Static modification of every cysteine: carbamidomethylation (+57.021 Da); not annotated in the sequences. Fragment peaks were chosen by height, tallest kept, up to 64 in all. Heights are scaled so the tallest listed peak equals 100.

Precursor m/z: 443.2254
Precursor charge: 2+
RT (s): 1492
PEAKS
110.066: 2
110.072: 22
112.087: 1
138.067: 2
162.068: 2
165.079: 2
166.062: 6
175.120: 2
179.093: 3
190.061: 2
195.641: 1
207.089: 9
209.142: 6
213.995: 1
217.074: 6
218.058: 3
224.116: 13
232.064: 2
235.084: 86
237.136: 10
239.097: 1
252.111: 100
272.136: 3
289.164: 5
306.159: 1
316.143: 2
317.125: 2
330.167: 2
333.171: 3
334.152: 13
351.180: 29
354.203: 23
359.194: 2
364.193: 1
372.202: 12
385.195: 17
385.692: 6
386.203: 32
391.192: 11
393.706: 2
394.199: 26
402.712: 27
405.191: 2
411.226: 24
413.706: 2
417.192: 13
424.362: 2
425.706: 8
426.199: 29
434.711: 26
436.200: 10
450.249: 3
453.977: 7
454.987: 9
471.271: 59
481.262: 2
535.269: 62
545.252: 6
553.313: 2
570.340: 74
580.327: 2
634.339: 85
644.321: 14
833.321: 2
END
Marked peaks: 175.120 [y1], 289.164 [y2], 436.200 [y3], 535.269 [y4], 634.339 [y5], 386.203 [y6++], 252.111 [b2], 351.180 [b3], 450.249 [b4], 272.136 [y2-NH3], 372.202 [y3-CH4SO], 471.271 [y4-CH4SO], 570.340 [y5-CH4SO], 354.203 [y6-CH4SO++], 235.084 [b2-NH3], 333.171 [b3-H2O], 334.152 [b3-NH3], 224.116 [a2], 411.226 [precursor-CH4SO++], 434.711 [precursor-NH3++], 209.142 [int HV-CO], 237.136 [int HV], 110.072 [imm. H], 112.087 [imm. R-NH3]
Rank 1: NHVVM(+15.99)NR
Match probability: 99%
Next best: none close
Modifications: oxidation on M5
Chemical formula: C35H60N14O11S
Bond coverage: 6 of 6
Organism: Homo sapiens
Residues the ladder does not order: none

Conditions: In terms of species, the sample is from Homo sapiens. MS/MS fragmentation: HCD.